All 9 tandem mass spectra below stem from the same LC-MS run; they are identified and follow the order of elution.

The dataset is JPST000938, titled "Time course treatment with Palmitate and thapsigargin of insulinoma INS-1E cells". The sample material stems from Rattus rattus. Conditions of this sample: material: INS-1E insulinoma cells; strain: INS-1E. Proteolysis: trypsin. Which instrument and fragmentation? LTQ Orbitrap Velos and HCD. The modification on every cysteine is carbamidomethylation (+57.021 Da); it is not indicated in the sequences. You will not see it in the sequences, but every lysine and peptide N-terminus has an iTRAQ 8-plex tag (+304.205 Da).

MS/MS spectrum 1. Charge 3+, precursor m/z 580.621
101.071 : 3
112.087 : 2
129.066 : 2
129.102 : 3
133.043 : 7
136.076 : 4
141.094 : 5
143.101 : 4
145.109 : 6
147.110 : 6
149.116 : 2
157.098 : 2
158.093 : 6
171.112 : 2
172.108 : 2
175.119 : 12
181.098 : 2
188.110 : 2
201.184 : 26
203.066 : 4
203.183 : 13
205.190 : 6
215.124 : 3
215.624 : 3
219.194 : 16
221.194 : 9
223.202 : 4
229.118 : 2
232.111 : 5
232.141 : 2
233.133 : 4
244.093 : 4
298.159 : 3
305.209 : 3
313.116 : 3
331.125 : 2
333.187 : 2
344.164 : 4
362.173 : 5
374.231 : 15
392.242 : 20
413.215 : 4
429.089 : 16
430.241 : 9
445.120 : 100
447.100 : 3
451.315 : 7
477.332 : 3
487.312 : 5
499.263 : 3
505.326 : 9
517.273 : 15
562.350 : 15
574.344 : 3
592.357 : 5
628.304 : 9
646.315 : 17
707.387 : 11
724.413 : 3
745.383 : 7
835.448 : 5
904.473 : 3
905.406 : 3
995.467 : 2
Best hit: SISDQCVESPTGR, probability 99%
Intensity explained: 36%
Cleavages seen: 12 of 12
Neutral mass: 1738.841 Da
Annotated peaks: 175.119 -> y1, 232.141 -> y2, 333.187 -> y3, 430.241 -> y4, 215.624 -> y4 2+, 517.273 -> y5, 646.315 -> y6, 745.383 -> y7, 905.406 -> y8, 392.242 -> b1, 505.326 -> b2, 592.357 -> b3, 707.387 -> b4, 835.448 -> b5, 995.467 -> b6, 158.093 -> y1-NH3, 413.215 -> y4-NH3, 499.263 -> y5-H2O, 628.304 -> y6-H2O, 487.312 -> b2-H2O, 574.344 -> b3-H2O, 477.332 -> a2, 313.116 -> internal-SDQ-H2O, 331.125 -> internal-SDQ, 101.071 -> imm. Q, 112.087 -> imm. R-NH3, 133.043 -> imm. C(cam), 305.209 -> cleaved tag

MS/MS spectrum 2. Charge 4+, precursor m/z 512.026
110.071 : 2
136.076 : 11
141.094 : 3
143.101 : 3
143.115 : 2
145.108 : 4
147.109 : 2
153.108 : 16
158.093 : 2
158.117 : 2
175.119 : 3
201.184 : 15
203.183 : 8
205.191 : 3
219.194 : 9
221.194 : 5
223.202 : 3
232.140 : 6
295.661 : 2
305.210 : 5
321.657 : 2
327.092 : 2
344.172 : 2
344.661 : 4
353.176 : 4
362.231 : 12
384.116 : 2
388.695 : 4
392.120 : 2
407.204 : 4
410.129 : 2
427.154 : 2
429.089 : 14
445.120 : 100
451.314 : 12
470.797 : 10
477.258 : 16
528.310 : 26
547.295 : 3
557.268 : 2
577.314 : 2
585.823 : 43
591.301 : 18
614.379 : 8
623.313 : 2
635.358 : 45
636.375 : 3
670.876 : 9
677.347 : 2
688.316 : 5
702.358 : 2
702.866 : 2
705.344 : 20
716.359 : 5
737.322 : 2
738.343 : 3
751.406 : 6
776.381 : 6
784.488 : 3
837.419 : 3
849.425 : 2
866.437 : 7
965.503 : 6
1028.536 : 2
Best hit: GDNNAVDDRGLYK, probability 99%
Intensity explained: 49%
Cleavages seen: 11 of 12
Neutral mass: 2044.075 Da
Annotated peaks: 451.314 -> y1, 614.379 -> y2, 784.488 -> y4, 470.797 -> y5 2+, 528.310 -> y6 2+, 585.823 -> y7 2+, 635.358 -> y8 2+, 670.876 -> y9 2+, 362.231 -> b1, 477.258 -> b2, 591.301 -> b3, 705.344 -> b4, 776.381 -> b5, 716.359 -> b11 2+, 577.314 -> y7-NH3 2+, 688.316 -> b4-NH3, 677.347 -> a4, 136.076 -> imm. Y, 305.210 -> cleaved tag

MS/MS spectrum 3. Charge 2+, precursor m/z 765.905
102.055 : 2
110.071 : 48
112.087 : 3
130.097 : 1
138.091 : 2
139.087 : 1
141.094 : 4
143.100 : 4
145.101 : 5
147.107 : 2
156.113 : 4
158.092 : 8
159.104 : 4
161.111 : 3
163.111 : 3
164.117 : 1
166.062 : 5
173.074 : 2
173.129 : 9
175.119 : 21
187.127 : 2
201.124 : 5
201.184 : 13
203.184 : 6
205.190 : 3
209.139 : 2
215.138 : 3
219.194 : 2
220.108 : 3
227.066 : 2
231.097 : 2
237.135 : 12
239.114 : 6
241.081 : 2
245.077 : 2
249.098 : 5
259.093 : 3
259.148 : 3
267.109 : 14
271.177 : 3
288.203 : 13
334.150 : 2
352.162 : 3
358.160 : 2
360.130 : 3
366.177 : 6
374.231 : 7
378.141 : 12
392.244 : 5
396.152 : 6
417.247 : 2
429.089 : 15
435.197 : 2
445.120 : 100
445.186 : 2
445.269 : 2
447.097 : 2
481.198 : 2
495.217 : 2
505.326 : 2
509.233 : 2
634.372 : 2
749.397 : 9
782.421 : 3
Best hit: SIEDVHEEIR, probability 99%
Intensity explained: 36%
Cleavages seen: 7 of 9
Neutral mass: 1529.795 Da
Annotated peaks: 175.119 -> y1, 288.203 -> y2, 417.247 -> y3, 782.421 -> y6, 392.244 -> b1, 505.326 -> b2, 634.372 -> b3, 749.397 -> b4, 158.092 -> y1-NH3, 271.177 -> y2-NH3, 352.162 -> internal-DVH, 358.160 -> internal-IED, 366.177 -> internal-VHE, 378.141 -> internal-HEE-H2O, 396.152 -> internal-HEE, 481.198 -> internal-EDVH, 495.217 -> internal-VHEE, 509.233 -> internal-HEEI, 102.055 -> imm. E, 110.071 -> imm. H, 112.087 -> imm. R-NH3

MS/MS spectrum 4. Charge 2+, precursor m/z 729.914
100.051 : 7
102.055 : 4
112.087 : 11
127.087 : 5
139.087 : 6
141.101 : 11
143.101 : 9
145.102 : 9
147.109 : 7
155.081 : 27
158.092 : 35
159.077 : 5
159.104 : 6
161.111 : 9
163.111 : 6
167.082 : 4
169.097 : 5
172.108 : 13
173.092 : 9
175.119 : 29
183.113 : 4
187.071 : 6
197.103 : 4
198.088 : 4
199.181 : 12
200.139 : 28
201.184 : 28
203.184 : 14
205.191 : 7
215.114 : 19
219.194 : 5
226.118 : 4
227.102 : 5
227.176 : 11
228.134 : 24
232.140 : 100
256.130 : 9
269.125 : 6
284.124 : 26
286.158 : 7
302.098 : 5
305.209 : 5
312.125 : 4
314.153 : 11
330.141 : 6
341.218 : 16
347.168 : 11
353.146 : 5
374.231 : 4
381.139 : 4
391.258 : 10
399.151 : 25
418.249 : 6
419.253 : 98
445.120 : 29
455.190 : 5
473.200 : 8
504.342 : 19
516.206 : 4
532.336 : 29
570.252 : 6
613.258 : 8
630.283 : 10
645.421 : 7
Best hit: NLILAPGEDGR, probability 99%
Intensity explained: 63%
Cleavages seen: 7 of 10
Neutral mass: 1457.813 Da
Annotated peaks: 175.119 -> y1, 232.140 -> y2, 347.168 -> y3, 630.283 -> y6, 419.253 -> b1, 532.336 -> b2, 645.421 -> b3, 158.092 -> y1-NH3, 215.114 -> y2-NH3, 330.141 -> y3-NH3, 516.206 -> y5-NH3, 613.258 -> y6-NH3, 391.258 -> a1, 504.342 -> a2, 127.087 -> internal-PG-CO, 141.101 -> internal-AP-CO, 155.081 -> internal-PG, 159.077 -> internal-GE-CO, 169.097 -> internal-AP, 187.071 -> internal-GE, 199.181 -> internal-LI-CO, 226.118 -> internal-APG, 227.176 -> internal-LI, 284.124 -> internal-PGE, 302.098 -> internal-GED, 399.151 -> internal-PGED, 102.055 -> imm. E, 112.087 -> imm. R-NH3, 305.209 -> cleaved tag

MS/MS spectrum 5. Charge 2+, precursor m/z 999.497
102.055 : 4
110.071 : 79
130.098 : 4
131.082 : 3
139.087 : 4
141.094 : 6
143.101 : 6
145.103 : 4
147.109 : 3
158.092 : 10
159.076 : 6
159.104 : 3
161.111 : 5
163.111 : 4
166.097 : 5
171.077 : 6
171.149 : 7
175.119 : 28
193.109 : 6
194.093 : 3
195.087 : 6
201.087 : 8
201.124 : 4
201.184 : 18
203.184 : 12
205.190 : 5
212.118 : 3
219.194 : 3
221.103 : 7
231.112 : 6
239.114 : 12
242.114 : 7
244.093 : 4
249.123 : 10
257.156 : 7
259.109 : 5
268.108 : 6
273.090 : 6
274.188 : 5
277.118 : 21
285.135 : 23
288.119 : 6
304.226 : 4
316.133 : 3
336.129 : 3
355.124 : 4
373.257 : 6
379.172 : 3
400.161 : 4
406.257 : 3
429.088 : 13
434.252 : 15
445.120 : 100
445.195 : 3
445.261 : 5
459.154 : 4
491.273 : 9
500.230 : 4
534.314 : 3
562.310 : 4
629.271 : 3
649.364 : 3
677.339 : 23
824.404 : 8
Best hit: EGADFHTSAEFEVVR, probability 99%
Intensity explained: 37%
Cleavages seen: 9 of 14
Neutral mass: 1996.979 Da
Annotated peaks: 175.119 -> y1, 274.188 -> y2, 373.257 -> y3, 649.364 -> y5, 434.252 -> b1, 491.273 -> b2, 562.310 -> b3, 677.339 -> b4, 824.404 -> b5, 158.092 -> y1-NH3, 257.156 -> y2-NH3, 406.257 -> a1, 534.314 -> a3, 244.093 -> internal-GAD, 288.119 -> internal-SAE, 400.161 -> internal-DFH, 102.055 -> imm. E, 110.071 -> imm. H

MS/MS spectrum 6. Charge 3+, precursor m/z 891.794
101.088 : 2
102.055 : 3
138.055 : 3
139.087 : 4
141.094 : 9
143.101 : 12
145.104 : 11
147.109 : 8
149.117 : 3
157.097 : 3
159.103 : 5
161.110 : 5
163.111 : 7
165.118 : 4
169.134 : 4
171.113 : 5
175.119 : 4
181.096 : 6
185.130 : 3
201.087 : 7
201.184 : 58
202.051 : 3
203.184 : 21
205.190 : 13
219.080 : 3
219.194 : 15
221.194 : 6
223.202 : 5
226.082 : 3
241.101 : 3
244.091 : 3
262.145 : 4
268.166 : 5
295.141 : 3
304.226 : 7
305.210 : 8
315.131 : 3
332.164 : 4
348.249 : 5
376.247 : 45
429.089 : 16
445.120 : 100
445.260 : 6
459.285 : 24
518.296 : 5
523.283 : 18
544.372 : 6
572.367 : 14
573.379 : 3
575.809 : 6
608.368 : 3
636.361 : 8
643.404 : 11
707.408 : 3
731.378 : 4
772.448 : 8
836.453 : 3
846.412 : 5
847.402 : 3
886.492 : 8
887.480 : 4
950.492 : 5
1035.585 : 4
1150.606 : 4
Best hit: AM(+15.99)LAENPTLFDDRENKGQ, probability 90%
Intensity explained: 31%
Cleavages seen: 8 of 17
Neutral mass: 2672.360 Da
Annotated peaks: 1035.585 -> y6, 518.296 -> y6 2+, 1150.606 -> y7, 575.809 -> y7 2+, 376.247 -> b1, 523.283 -> b2, 636.361 -> b3, 707.408 -> b4, 836.453 -> b5, 950.492 -> b6, 459.285 -> b2-CH4SO, 572.367 -> b3-CH4SO, 643.404 -> b4-CH4SO, 772.448 -> b5-CH4SO, 886.492 -> b6-CH4SO, 348.249 -> a1, 608.368 -> a3, 102.055 -> imm. E, 305.210 -> cleaved tag, 573.379 -> b3-CH4SO M+1

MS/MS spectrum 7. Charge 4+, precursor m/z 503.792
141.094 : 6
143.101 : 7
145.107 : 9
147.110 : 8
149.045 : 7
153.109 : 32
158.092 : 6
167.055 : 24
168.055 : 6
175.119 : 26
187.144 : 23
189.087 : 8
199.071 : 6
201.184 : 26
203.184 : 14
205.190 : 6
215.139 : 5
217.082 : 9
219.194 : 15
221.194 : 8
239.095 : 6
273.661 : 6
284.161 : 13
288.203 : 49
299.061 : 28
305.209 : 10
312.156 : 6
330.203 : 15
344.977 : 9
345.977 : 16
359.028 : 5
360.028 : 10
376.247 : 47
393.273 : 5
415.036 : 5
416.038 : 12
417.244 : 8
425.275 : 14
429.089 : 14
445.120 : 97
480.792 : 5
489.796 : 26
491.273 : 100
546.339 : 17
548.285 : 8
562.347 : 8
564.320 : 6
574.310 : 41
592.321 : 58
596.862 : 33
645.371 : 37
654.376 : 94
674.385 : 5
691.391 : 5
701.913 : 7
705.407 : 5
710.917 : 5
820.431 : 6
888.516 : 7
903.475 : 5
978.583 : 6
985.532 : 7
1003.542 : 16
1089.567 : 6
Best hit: ADTIDTIEKEIR, probability 99%
Intensity explained: 59%
Cleavages seen: 11 of 11
Neutral mass: 2011.139 Da
Annotated peaks: 175.119 -> y1, 288.203 -> y2, 417.244 -> y3, 425.275 -> y4 2+, 978.583 -> y5, 489.796 -> y5 2+, 546.339 -> y6 2+, 596.862 -> y7 2+, 654.376 -> y8 2+, 710.917 -> y9 2+, 376.247 -> b1, 491.273 -> b2, 592.321 -> b3, 705.407 -> b4, 820.431 -> b5, 158.092 -> y1-NH3, 480.792 -> y5-H2O 2+, 645.371 -> y8-H2O 2+, 701.913 -> y9-H2O 2+, 574.310 -> b3-H2O, 903.475 -> b6-H2O, 564.320 -> a3, 187.144 -> internal-TI-CO, 189.087 -> internal-DT-CO, 199.071 -> internal-DT-H2O, 215.139 -> internal-TI, 217.082 -> internal-DT, 562.347 -> internal-EK, 691.391 -> internal-EKE, 305.209 -> cleaved tag

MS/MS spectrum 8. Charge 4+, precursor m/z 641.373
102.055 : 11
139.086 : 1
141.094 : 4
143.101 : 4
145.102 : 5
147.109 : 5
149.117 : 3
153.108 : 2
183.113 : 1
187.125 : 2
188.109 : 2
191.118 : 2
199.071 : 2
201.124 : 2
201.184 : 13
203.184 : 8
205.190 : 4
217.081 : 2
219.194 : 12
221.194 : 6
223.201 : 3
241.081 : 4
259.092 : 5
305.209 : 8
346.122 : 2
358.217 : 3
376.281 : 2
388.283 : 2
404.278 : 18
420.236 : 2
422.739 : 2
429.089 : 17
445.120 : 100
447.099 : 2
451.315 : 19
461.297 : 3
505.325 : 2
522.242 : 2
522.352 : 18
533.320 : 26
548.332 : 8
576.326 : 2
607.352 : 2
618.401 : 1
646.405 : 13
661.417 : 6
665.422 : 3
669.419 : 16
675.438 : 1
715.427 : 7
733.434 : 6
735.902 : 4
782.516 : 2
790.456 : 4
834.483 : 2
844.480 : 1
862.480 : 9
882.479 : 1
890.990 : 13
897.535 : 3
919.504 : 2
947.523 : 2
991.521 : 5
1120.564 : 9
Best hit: VELSEEELKDLFAK, probability 99%
Intensity explained: 46%
Cleavages seen: 13 of 13
Neutral mass: 2561.463 Da
Annotated peaks: 451.315 -> y1, 522.352 -> y2, 669.419 -> y3, 782.516 -> y4, 897.535 -> y5, 665.422 -> y6 2+, 404.278 -> b1, 533.320 -> b2, 646.405 -> b3, 733.434 -> b4, 862.480 -> b5, 991.521 -> b6, 1120.564 -> b7, 890.990 -> b10 2+, 947.523 -> b11 2+, 715.427 -> b4-H2O, 844.480 -> b5-H2O, 882.479 -> b10-NH3 2+, 376.281 -> a1, 505.325 -> a2, 618.401 -> a3, 834.483 -> a5, 346.122 -> internal-SEE, 661.417 -> internal-LKD, 675.438 -> internal-ELK, 790.456 -> internal-ELKD, 102.055 -> imm. E, 305.209 -> cleaved tag

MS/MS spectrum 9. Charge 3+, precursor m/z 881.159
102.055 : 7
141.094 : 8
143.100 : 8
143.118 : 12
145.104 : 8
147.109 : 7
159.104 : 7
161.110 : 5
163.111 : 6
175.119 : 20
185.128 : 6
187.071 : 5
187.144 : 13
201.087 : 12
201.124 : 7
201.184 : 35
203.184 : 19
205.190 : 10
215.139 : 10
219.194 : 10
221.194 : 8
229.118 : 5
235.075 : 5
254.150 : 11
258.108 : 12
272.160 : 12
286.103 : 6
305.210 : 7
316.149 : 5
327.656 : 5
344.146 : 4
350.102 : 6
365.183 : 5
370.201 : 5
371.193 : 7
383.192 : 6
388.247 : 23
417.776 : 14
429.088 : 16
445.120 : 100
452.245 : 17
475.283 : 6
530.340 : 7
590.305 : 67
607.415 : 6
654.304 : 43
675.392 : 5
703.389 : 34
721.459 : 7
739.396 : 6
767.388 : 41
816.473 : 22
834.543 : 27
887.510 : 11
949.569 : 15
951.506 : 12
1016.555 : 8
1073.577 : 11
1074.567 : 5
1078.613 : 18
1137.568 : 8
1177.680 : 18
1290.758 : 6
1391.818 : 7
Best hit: M(+15.99)SDILAEGITIVEDINKR, probability 99%
Intensity explained: 56%
Cleavages seen: 14 of 17
Neutral mass: 2640.455 Da
Annotated peaks: 175.119 -> y1, 607.415 -> y2, 721.459 -> y3, 834.543 -> y4, 417.776 -> y4 2+, 949.569 -> y5, 475.283 -> y5 2+, 1078.613 -> y6, 1177.680 -> y7, 1290.758 -> y8, 1391.818 -> y9, 452.245 -> b1, 654.304 -> b3, 767.388 -> b4, 951.506 -> b6, 1137.568 -> b8, 590.305 -> b3-CH4SO, 703.389 -> b4-CH4SO, 816.473 -> b5-CH4SO, 887.510 -> b6-CH4SO, 1016.555 -> b7-CH4SO, 1073.577 -> b8-CH4SO, 739.396 -> a4, 254.150 -> internal-GIT-H2O, 258.108 -> internal-AEG, 272.160 -> internal-GIT, 316.149 -> internal-SDI, 344.146 -> internal-VED, 371.193 -> internal-LAEG, 102.055 -> imm. E, 305.210 -> cleaved tag, 1074.567 -> b8-CH4SO M+1